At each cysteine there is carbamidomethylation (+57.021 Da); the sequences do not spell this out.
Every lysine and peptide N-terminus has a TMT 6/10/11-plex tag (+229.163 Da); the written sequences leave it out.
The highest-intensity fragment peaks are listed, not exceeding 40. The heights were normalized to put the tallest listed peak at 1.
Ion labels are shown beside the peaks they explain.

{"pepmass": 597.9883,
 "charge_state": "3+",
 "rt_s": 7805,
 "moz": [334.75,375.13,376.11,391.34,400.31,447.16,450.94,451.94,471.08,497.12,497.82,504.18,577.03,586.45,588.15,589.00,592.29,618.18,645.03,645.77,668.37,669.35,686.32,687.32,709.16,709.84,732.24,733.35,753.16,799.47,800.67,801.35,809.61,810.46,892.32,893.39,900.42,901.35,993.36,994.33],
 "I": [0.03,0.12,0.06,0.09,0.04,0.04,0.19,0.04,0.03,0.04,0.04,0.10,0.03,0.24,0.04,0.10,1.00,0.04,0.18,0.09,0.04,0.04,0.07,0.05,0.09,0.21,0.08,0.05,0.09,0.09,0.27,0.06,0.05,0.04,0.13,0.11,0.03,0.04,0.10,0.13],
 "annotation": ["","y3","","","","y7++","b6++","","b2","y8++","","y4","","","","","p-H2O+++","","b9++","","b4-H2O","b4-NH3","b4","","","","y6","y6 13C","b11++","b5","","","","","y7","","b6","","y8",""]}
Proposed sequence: QLQSLTCDLESLR, 99%
Chemical formula: C72[13C]4H131N20[15N]O26S; Theoretical neutral mass: 1790.9399 Da; Mass error: +1.7 ppm; Matched intensity: 56%; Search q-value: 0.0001; From protein: Glial fibrillary acidic protein (GFAP, P14136); Neutral mass: 1790.943 Da

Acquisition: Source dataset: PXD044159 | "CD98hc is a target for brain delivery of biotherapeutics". Origin (species): Homo sapiens. The peptides come from proteins digested with trypsin. MS/MS on Orbitrap Fusion, fragmentation by CID. MS2 resolution: low (0.5 m/z tolerance).